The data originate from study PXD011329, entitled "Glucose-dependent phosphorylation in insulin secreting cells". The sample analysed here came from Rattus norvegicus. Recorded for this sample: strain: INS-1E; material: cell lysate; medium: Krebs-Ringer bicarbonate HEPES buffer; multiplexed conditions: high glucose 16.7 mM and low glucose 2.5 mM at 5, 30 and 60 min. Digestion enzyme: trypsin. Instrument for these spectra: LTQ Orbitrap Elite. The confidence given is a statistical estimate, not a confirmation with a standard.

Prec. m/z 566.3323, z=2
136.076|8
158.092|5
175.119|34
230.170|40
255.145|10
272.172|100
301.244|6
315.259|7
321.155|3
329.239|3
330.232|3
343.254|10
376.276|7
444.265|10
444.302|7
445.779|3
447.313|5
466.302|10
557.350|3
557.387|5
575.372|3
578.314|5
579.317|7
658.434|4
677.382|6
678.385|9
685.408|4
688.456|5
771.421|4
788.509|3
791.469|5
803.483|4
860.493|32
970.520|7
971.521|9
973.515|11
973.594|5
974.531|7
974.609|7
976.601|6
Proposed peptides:
* (tmt)-ITLTSDPR | 99%
Formula: C46[13C]4H87N12[15N]O16; Monoisotopic mass: 1130.6498 Da; Mass error: +0.2 ppm; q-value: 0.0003
Fragment assignments:
136.076|8 ?
158.092|5 y1-NH3
175.119|34 y1
230.170|40 whole tag
255.145|10 y2-NH3
272.172|100 y2
301.244|6 ?
315.259|7 a1
321.155|3 ?
329.239|3 ?
330.232|3 ?
343.254|10 b1
376.276|7 ?
444.265|10 ?
444.302|7 b2
445.779|3 ?
447.313|5 ?
466.302|10 ?
557.350|3 ?
557.387|5 b3
575.372|3 ?
578.314|5 ?
579.317|7 ?
658.434|4 b4
677.382|6 ?
678.385|9 ?
685.408|4 ?
688.456|5 ?
771.421|4 ?
788.509|3 ?
791.469|5 ?
803.483|4 ?
860.493|32 b6
970.520|7 ?
971.521|9 ?
973.515|11 ?
973.594|5 ?
974.531|7 ?
974.609|7 ?
976.601|6 ?